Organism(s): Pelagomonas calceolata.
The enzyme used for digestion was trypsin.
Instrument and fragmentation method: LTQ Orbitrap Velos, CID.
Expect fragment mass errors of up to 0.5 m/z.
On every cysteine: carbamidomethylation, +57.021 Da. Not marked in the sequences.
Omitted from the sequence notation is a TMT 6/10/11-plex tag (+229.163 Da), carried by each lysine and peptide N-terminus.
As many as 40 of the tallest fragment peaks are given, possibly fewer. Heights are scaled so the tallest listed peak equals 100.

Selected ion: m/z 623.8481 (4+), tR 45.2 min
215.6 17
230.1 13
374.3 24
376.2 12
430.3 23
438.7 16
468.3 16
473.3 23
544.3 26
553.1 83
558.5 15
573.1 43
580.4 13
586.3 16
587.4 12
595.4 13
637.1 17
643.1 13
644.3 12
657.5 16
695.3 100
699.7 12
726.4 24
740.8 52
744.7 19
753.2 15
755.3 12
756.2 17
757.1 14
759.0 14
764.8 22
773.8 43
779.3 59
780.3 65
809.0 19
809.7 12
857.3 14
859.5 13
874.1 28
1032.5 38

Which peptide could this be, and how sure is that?
SIGGLTSAKDVEETTDRVR
Confidence: secure
Alternatives: none found

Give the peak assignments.
215.6 is y3(2+) or b2(2+) | 374.3 is y6(2+) | 430.3 is y3 or b2 | 438.7 is y7(2+) | 544.3 is b4 | 553.1 is y9(2+) | 657.5 is b5 | 695.3 is b10(2+) | 726.4 is y18(3+) | 740.8 is b17(3+) | 744.7 is b11(2+) | 773.8 is b18(3+) | 809.0 is b12(2+) | 1032.5 is y17(2+) or b16(2+)

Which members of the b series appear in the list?
b4, b5, b10, b11, b12, b17 and b18.